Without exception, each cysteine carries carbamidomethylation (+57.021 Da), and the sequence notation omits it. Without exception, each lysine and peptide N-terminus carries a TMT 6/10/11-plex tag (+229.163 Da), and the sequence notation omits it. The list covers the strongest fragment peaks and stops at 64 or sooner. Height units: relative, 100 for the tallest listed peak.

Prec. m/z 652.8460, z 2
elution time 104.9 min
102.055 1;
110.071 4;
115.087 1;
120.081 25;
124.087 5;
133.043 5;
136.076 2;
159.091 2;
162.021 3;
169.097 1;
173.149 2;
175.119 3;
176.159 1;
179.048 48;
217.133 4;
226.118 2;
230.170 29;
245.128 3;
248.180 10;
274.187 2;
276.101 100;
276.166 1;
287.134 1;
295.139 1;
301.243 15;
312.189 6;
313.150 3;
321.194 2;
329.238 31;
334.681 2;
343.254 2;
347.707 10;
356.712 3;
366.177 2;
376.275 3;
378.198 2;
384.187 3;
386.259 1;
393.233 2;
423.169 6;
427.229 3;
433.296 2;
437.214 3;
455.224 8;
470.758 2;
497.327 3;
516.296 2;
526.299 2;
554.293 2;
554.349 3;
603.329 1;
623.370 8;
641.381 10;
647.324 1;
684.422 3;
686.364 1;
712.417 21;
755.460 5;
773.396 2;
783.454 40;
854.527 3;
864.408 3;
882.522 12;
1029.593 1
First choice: VPAGSAAVFPC
Certainty: 99%
Error: -1.8 ppm
Explained intensity: 80%
Bonds covered: 9 of 10
Taxon: Mus musculus
Observed mass: 1303.677 Da
Order not shown by the fragments: P2-A3
Ion assignments:
102.055 1 = unknown;
110.071 4 = unknown;
115.087 1 = unknown;
120.081 25 = Imm-F;
124.087 5 = unknown;
133.043 5 = Imm-C(cam);
136.076 2 = unknown;
159.091 2 = unknown;
162.021 3 = unknown;
169.097 1 = int. PA;
173.149 2 = unknown;
175.119 3 = unknown;
176.159 1 = unknown;
179.048 48 = y(1);
217.133 4 = int. FP-CO;
226.118 2 = int. PAG;
230.170 29 = whole tag;
245.128 3 = int. FP;
248.180 10 = unknown;
274.187 2 = unknown;
276.101 100 = y(2);
276.166 1 = unknown;
287.134 1 = int. AGSA;
295.139 1 = unknown;
301.243 15 = a(1);
312.189 6 = unknown;
313.150 3 = int. PAGS;
321.194 2 = unknown;
329.238 31 = b(1);
334.681 2 = unknown;
343.254 2 = unknown;
347.707 10 = unknown;
356.712 3 = unknown;
366.177 2 = unknown;
376.275 3 = unknown;
378.198 2 = unknown;
384.187 3 = int. PAGSA;
386.259 1 = unknown;
393.233 2 = unknown;
423.169 6 = y(3);
427.229 3 = unknown;
433.296 2 = unknown;
437.214 3 = unknown;
455.224 8 = int. PAGSAA;
470.758 2 = unknown;
497.327 3 = b(3);
516.296 2 = unknown;
526.299 2 = unknown;
554.293 2 = unknown;
554.349 3 = b(4);
603.329 1 = unknown;
623.370 8 = b(5)-H2O;
641.381 10 = b(5);
647.324 1 = unknown;
684.422 3 = a(6);
686.364 1 = unknown;
712.417 21 = b(6);
755.460 5 = a(7);
773.396 2 = unknown;
783.454 40 = b(7);
854.527 3 = a(8);
864.408 3 = unknown;
882.522 12 = b(8);
1029.593 1 = b(9)

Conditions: The sample originates from Mus musculus. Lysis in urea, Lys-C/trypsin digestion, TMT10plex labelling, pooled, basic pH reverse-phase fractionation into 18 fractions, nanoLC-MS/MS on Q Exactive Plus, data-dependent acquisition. Recorded for this sample: material: primary lung fibroblasts; tmt channels: control, hypoosmotic, hyperosmotic, low temperature, high temperature (duplicates) mixed in one run. Cleaved with trypsin. Fragmentation | HCD.